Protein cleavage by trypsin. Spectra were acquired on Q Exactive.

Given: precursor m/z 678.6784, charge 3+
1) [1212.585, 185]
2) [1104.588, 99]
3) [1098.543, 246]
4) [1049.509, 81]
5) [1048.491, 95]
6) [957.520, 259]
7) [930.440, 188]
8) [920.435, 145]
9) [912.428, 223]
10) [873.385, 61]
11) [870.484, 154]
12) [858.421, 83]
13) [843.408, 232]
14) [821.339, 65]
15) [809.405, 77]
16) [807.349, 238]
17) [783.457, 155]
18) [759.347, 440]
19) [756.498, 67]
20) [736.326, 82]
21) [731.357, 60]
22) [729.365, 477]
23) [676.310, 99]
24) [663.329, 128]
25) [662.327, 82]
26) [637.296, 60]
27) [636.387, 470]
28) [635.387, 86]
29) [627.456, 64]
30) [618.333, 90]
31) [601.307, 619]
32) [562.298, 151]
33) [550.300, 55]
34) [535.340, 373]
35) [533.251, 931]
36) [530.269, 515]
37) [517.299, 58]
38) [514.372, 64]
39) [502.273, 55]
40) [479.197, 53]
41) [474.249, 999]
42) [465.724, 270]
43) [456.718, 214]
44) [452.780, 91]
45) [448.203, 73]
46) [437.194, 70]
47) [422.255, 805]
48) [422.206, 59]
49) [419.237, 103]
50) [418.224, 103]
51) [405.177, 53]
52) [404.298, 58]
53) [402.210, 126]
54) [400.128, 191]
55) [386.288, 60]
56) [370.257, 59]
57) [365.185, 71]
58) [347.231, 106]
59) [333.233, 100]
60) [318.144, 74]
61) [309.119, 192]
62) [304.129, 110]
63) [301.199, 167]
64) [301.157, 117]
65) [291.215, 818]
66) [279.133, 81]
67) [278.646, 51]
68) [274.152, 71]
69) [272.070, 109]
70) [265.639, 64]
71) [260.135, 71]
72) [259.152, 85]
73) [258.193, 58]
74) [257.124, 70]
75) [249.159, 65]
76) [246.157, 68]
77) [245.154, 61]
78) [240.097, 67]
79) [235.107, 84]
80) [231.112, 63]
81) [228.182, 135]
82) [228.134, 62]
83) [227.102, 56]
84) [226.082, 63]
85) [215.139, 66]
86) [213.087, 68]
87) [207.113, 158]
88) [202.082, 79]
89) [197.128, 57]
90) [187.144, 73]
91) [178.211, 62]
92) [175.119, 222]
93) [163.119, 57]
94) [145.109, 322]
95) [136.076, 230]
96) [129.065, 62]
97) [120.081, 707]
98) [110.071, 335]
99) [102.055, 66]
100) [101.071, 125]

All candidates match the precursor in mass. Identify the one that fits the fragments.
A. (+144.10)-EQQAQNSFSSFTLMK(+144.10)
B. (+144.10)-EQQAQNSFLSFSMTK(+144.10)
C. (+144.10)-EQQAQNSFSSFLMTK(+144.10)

A = (+144.10)-EQQAQNSFSSFTLMK(+144.10).

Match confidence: 99%
Interpreted peaks: {"immonium Q": 101.071, "immonium E": 102.055, "immonium F": 120.081, "tag ion": 145.109, "a1+": 246.157, "b1+": 274.152, "y1+": 291.215, "b2+": 402.210, "y2+": 422.255, "a3+": 502.273, "b3+": 530.269, "y3+": 535.340, "b4+": 601.307, "y4+": 636.387, "b5+": 729.365, "y5+": 783.457, "b6+": 843.408, "y6+": 870.484, "b7-H2O+": 912.428, "b7+": 930.440, "y7+": 957.520, "y8+": 1104.588}